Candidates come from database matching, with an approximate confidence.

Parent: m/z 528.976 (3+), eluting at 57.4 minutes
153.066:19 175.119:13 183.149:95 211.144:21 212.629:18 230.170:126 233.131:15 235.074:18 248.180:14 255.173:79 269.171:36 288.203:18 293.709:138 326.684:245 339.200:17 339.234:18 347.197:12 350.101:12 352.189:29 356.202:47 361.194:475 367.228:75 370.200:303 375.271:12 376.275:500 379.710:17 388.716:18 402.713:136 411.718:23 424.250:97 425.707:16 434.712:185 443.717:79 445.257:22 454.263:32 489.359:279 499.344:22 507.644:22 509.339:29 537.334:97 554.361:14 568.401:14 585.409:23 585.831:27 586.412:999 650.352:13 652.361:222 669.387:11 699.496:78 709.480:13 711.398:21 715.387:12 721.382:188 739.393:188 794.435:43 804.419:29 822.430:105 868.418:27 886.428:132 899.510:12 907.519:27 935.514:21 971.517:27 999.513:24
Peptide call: (tmt)-HGLDSM(ox)LPIK(tmt)
Estimated confidence: confident
Modifications: a TMT 6/10/11-plex tag on the N-terminus, oxidation on M6 and a TMT 6/10/11-plex tag on K10
Molecular formula: C65[13C]8H123N15[15N]2O19S
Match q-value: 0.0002
Species: Drosophila melanogaster
Neutral mass: 1583.906 Da
Assigned peaks:
int LP-CO 183.149
int LP 211.144
b(2)(2+) 212.629
intact tag 230.170
int SM(ox) 235.074
b(3)(2+) 269.171
y(3)(2+) 293.709
b(4)(2+) 326.684
a(1) 339.234
int DSM(ox) 350.101
b(5)-H2O(2+) 361.194
b(1) 367.228
b(5)(2+) 370.200
y(1) 376.275
b(2) 424.250
b(6)-H2O(2+) 434.712
b(6)(2+) 443.717
y(2) 489.359
parent-CH4SO(3+) 507.644
a(3) 509.339
b(3) 537.334
y(3)-H2O 568.401
y(3) 586.412
b(4) 652.361
y(4) 699.496
a(5) 711.398
b(5)-H2O 721.382
b(5) 739.393
b(6)-CH4SO 822.430
b(6)-H2O 868.418
b(6) 886.428
b(7)-CH4SO 935.514
a(7) 971.517
b(7) 999.513

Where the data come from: Origin (species): Drosophila melanogaster. Recorded for this sample: run type: fraction series; strain: w1118; material: thorax (skeletal muscle), male; mixed conditions: age 1 week and 8 weeks; fraction: 2. Digested with trypsin. The instrument was Orbitrap Fusion, and the fragmentation method was HCD.